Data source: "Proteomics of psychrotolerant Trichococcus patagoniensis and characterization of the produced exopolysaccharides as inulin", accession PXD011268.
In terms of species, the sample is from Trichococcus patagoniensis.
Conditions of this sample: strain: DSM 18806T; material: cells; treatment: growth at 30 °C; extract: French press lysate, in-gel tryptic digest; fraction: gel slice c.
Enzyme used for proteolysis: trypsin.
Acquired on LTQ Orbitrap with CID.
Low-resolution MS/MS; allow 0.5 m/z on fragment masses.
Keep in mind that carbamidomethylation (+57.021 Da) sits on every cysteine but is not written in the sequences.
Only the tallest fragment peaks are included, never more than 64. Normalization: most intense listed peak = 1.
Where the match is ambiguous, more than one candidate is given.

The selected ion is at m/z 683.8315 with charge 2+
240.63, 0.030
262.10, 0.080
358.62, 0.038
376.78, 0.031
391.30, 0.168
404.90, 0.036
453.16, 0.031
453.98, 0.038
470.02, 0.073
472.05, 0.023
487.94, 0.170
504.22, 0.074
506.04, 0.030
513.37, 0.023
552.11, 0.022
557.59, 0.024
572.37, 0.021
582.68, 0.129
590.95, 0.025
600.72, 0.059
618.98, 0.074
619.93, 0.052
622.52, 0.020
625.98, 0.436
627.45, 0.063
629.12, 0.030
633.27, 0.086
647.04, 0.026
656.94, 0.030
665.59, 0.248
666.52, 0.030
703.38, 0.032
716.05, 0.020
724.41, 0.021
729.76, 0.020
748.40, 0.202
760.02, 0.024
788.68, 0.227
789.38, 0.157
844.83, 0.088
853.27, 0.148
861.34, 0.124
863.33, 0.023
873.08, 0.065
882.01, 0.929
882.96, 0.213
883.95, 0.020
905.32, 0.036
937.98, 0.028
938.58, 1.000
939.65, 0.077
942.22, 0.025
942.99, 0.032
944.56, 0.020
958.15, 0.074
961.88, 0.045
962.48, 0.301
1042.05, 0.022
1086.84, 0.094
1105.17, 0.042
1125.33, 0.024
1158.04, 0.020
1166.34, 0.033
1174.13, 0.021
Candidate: EAGFTLDEIESR (confidence 99%)
Modifications: none
Elemental formula: C58H91N15O23
Theoretical neutral mass: 1365.6412 Da
Backbone bonds with an ion: 7 of 11
Protein: DegV family protein with EDD domain (C8U37_1107, A0A2T5IJW6)
Protein positions: 136-147
Protein's organism: Trichococcus patagoniensis
Neutral mass: 1365.648 Da
Residues whose order the peaks leave open: E1-F4, S11-R12
Fragment ions: y8 (962.48), y6 (748.40), y3 (391.30), y7 (861.34), y5 (633.27), y2 (262.10), y4 (504.22), b5 (506.04), b8 (863.33), y8-18 (944.56)